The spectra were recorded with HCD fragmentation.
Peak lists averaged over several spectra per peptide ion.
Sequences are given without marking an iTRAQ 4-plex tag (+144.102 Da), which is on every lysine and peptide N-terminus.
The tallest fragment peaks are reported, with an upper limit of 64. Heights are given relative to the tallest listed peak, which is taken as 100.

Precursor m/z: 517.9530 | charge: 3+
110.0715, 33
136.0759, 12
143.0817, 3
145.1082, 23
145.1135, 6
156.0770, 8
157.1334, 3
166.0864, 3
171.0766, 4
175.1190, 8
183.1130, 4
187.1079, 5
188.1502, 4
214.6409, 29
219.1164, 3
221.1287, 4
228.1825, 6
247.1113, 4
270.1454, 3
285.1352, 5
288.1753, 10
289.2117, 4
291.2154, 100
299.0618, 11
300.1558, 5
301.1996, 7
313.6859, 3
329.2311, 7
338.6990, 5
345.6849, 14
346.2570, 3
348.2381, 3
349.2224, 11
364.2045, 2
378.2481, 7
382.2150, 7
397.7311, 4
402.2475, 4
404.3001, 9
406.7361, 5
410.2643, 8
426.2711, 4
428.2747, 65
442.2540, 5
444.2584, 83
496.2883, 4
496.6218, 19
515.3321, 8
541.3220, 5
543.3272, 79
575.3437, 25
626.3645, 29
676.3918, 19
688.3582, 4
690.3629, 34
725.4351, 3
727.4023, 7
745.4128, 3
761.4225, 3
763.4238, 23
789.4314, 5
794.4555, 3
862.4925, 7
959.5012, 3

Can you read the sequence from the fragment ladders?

Given a precursor m/z of 517.9530 and a charge of 3+, the neutral mass equals 1550.837 Da.

The y ions, taken from the C-terminus, build up from water plus a proton (19.018):
y1 291.2154: +272.1976 = K(+144.10)
y2 428.2747: +137.0593 = H
y3 575.3437: +147.0690 = F
y4 676.3918: +101.0481 = T
y5 763.4238: +87.0320 = S
y6 862.4925: +99.0687 = V
Between the last y ion and the whole peptide (MH+): 689.35 = a gap that this step does not resolve

The b series goes from the N-terminus, and its starting value is a proton (1.007):
b2 329.2311: +328.2238 = a mass that would fit A + L/I, after taking off the terminal +144.10
b3 444.2584: +115.0273 = D
b4 543.3272: +99.0688 = V
b5 690.3629: +147.0357 = M(+15.99)
b6 789.4314: +99.0685 = V

Result: (328.2238 Da)DVM[+15.9949]VSTFHK, incomplete where a mass is shown.

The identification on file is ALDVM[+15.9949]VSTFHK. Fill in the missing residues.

Gap 328.2238 -> [+144.1021]-AL (328.223)
Total: 1550.837 Da calculated, 1550.837 Da from the precursor.

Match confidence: very high, 99%
Ions assigned: 110.0715 -> immonium H, 145.1082 -> cleaved tag, 187.1079 -> int VS, 188.1502 -> a1, 214.6409 -> y2++, 219.1164 -> int VM[+15.9949]-CO, 247.1113 -> int VM[+15.9949], 285.1352 -> int FH, 288.1753 -> y3++, 291.2154 -> y1, 329.2311 -> b2, 338.6990 -> y4++, 382.2150 -> y5++, 410.2643 -> y2-H2O, 428.2747 -> y2, 444.2584 -> b3, 496.6218 -> p-CH4SO+++, 515.3321 -> a4, 543.3272 -> b4, 575.3437 -> y3, 626.3645 -> b5-CH4SO, 676.3918 -> y4, 690.3629 -> b5, 725.4351 -> b6-CH4SO, 745.4128 -> y5-H2O, 763.4238 -> y5, 789.4314 -> b6, 862.4925 -> y6, 959.5012 -> b8-H2O